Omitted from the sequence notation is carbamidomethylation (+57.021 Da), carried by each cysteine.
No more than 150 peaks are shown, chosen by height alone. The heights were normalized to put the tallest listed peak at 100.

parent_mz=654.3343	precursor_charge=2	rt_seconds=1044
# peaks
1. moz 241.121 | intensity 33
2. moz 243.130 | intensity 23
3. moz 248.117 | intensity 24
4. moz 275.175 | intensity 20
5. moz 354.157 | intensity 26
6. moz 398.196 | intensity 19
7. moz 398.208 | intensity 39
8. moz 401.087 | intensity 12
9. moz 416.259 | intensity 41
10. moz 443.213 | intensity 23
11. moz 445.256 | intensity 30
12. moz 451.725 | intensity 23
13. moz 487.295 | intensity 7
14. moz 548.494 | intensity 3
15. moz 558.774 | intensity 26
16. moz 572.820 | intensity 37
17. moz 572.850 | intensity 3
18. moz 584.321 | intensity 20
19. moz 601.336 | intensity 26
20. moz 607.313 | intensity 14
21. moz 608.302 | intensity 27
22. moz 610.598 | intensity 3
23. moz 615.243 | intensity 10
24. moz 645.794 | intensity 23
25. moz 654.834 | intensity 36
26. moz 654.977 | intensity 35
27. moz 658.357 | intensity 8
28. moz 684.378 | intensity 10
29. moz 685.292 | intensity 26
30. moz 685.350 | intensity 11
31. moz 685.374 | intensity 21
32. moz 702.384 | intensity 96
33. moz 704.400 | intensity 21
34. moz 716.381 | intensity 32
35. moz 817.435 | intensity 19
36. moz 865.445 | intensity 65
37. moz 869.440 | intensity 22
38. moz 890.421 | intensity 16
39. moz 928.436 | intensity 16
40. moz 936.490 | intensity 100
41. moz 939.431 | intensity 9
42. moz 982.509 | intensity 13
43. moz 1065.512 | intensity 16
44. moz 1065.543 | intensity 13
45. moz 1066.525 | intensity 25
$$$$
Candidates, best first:
1. ELEAYTNAIQR 99%
Mods: none
Monoisotopic mass: 1306.6517 Da
Bond coverage: 7 of 10
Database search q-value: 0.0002
Precursor neutral mass: 1306.654 Da
Matched peaks:
b2 243.130
y3 416.259
b4 443.213
y4 487.295
y5 601.336
y6-18 684.378
y6-17 685.350
y6 702.384
y7 865.445
y8 936.490
y9 1065.512

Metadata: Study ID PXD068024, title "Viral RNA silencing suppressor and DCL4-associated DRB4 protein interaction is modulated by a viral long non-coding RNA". organism=Nicotiana benthamiana. Recorded for this sample: material: leaf; treatment: TurboID-EYFP-p14 (bait); extract: streptavidin enrichment of biotinylated proteins; dose: 200 µM biotin; time: 40 h post-infiltration plus 6 h biotin; method: timsTOF Pro 2, DDA. Digested with trypsin.